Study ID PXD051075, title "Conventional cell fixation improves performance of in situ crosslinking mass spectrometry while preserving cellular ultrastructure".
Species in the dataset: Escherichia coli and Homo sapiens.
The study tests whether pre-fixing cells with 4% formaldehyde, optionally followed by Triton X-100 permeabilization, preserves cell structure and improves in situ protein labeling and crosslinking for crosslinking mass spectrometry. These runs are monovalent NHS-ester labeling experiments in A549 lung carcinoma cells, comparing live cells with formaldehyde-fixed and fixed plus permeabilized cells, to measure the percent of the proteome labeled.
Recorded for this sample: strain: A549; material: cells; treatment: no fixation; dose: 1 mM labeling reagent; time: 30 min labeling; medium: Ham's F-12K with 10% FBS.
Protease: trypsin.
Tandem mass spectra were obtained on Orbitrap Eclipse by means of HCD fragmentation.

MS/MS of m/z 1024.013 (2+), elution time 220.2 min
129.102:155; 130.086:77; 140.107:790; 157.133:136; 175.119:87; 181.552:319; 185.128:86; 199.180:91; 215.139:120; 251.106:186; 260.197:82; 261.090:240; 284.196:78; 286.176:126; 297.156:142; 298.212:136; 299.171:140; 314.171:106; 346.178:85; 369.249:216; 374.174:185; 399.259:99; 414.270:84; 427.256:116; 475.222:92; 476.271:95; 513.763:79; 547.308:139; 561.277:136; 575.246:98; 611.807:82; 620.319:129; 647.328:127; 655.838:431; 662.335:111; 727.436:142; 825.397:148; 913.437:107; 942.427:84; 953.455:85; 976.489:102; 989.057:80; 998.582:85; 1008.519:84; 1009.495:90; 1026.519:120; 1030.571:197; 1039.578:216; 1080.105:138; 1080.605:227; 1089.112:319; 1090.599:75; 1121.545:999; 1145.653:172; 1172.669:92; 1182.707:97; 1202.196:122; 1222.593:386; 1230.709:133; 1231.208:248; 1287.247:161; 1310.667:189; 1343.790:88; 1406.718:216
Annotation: 655.84: b(12)++, 1222.59: b(11)-NH3, 1406.72: b(13)-NH3, 369.25: b(3), 1310.67: b(12), 251.11: y(2), 374.17: int IME, 299.17: int NAI, 157.13: a(2), 620.32: b(11)++, 647.33: b(12)-NH3++, 1026.52: b(9), 913.44: b(8), 475.22: y(4)-H2O, 1009.50: b(9)-NH3, 185.13: b(2), 346.18: y(3)-H2O, 611.81: b(11)-NH3++, 513.76: b(9)++
Best hit: ALK(prop)NNSNDIVNAIMELTM
Assignment confidence: toss-up
Not ruled out: none
Precursor neutral mass: 2046.011 Da